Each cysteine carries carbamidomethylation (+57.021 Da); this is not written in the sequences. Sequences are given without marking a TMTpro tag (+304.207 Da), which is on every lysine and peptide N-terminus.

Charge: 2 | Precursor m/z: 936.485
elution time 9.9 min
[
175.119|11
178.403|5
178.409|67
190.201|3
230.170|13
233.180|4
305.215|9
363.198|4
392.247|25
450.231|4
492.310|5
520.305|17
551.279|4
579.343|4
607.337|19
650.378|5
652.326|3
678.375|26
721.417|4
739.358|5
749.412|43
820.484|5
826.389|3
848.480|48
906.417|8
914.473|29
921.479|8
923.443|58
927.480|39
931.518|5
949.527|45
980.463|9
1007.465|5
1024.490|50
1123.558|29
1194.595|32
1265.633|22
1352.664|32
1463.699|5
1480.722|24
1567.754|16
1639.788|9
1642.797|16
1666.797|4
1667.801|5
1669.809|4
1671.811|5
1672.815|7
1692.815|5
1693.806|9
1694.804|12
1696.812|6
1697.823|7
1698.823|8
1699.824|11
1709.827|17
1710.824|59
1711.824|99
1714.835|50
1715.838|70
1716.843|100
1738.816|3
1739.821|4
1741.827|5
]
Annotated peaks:
175.119,y1+ +R
363.198,y3+ +ST
450.231,y4+ +S
551.279,y5+ +T
652.326,y6+ +T
739.358,y7+ +S
826.389,y8+ +S
923.443,y9+ +P
1024.490,y10+ +T
1123.558,y11+ +V
1194.595,y12+ +A
1265.633,y13+ +A
1352.664,y14+ +S
1480.722,y15+ +Q
392.247,b1+ +S
520.305,b2+ +Q
607.337,b3+ +S
678.375,b4+ +A
749.412,b5+ +A
848.480,b6+ +V
949.527,b7+ +T
906.417,y9-NH3+
1007.465,y10-NH3+
1463.699,y15-NH3+
931.518,b7-H2O+
492.310,a2+
579.343,a3+
650.378,a4+
721.417,a5+
820.484,a6+
927.480,p-H2O++
305.215,tag ion
Proposed peptides:
1. SQSAAVTPSSTTSSTR, probability 0.99
Calculated mass: 1870.9557 Da
Matched intensity: 47%
From protein: Proteasomal ubiquitin receptor ADRM1 (ADRM1, Q16186)
Residues: 211-226
Order taken from the database: S14-T15

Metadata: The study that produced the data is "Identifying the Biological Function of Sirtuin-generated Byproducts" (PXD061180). This sample is of Homo sapiens origin. Protease used: trypsin. Acquisition details: instrument Orbitrap Fusion Lumos, fragmentation HCD.